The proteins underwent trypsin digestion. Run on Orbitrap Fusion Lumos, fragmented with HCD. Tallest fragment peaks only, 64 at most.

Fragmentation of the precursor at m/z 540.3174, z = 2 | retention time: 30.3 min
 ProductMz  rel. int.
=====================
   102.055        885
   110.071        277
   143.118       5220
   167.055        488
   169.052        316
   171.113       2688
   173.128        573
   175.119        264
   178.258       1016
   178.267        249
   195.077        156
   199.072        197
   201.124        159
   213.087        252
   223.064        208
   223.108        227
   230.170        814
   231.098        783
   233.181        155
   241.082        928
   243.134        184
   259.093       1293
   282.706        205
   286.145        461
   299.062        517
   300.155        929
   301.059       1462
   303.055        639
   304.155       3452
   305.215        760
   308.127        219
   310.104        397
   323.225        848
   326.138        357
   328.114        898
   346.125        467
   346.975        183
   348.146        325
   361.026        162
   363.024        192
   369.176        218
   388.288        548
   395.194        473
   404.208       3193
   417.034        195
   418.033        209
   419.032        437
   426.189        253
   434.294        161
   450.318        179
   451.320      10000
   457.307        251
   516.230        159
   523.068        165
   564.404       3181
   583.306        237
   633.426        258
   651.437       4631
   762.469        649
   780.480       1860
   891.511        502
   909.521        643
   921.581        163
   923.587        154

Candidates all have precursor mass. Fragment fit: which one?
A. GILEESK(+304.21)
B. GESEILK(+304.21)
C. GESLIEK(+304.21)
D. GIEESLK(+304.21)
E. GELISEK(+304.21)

Choose D, GIEESLK(+304.21). Number of matched b and y ions: 3 for A, 3 for B, 1 for C, 8 for D and 3 for E.

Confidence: 98%
Fragment ions: 102.055 (immonium E), 143.118 (a2), 171.113 (b2), 173.128 (internal SL-CO), 201.124 (internal SL), 231.098 (internal EE-CO), 241.082 (internal EE-H2O), 243.134 (internal IE), 259.093 (internal EE), 300.155 (b3), 305.215 (intact tag), 328.114 (internal EES-H2O), 346.125 (internal EES), 434.294 (y1-NH3), 451.320 (y1), 516.230 (b5), 564.404 (y2), 633.426 (y3-H2O), 651.437 (y3), 762.469 (y4-H2O), 780.480 (y4), 891.511 (y5-H2O), 909.521 (y5)